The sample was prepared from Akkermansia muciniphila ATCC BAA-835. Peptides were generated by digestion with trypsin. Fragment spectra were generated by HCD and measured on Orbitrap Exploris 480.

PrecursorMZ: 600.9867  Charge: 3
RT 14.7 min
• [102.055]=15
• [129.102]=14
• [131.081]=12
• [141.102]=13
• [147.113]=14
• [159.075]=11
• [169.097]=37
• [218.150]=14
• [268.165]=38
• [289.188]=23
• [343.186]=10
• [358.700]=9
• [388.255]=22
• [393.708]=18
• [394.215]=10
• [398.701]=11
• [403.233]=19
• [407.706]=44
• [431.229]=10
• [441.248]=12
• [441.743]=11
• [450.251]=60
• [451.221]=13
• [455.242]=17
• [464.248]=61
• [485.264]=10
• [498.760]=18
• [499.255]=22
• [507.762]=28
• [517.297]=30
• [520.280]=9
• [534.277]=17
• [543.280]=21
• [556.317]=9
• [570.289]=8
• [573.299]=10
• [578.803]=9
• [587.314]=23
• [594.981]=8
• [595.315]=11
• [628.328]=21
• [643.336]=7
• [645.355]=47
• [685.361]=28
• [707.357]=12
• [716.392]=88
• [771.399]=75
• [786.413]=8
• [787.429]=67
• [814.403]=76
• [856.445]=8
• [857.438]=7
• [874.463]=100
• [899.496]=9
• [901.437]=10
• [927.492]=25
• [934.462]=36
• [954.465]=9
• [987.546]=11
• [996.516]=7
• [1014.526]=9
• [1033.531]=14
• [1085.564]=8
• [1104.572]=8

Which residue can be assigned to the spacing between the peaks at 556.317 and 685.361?
The two peaks differ by 129.044; this matches glutamate (E), residue mass 129.043.

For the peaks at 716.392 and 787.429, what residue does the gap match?
The spacing comes out at 71.037. That corresponds to alanine (A), residue mass 71.037.

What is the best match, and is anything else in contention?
{"AKREAEELSAAQEVAAK": 0.99}

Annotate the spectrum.
m/z 102.055: Imm-E
m/z 129.102: y1-H2O
m/z 131.081: SA-CO internal
m/z 147.113: y1
m/z 159.075: SA internal
m/z 218.150: y2
m/z 289.188: y3
m/z 343.186: b6(2+)
m/z 358.700: y7(2+)
m/z 388.255: y4
m/z 394.215: y8(2+)
m/z 398.701: b7-H2O(2+)
m/z 407.706: b7(2+)
m/z 455.242: b8-H2O(2+)
m/z 464.248: b8(2+)
m/z 498.760: b9-H2O(2+)
m/z 499.255: b9-NH3(2+)
m/z 507.762: b9(2+)
m/z 517.297: y5
m/z 534.277: b10-H2O(2+)
m/z 543.280: b10(2+)
m/z 556.317: b5
m/z 570.289: b11-NH3(2+)
m/z 578.803: b11(2+)
m/z 594.981: precursor-H2O(3+)
m/z 595.315: precursor-NH3(3+)
m/z 628.328: y6-NH3
m/z 645.355: y6
m/z 685.361: b6
m/z 707.357: b13(2+)
m/z 716.392: y7
m/z 786.413: a7
m/z 787.429: y8
m/z 814.403: b7
m/z 856.445: y9-H2O
m/z 857.438: y9-NH3
m/z 874.463: y9
m/z 899.496: a8
m/z 927.492: b8
m/z 987.546: y10
m/z 996.516: b9-H2O
m/z 1014.526: b9
m/z 1085.564: b10

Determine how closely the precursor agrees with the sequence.
The m/z should be 600.9865 in theory, so the error is +0.3 ppm.

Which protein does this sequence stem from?
Large ribosomal subunit protein bL9 (rplI, B2URE5), residues 58 to 74.

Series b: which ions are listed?
b5, b6, b7, b8, b9, b10, b11 and b13.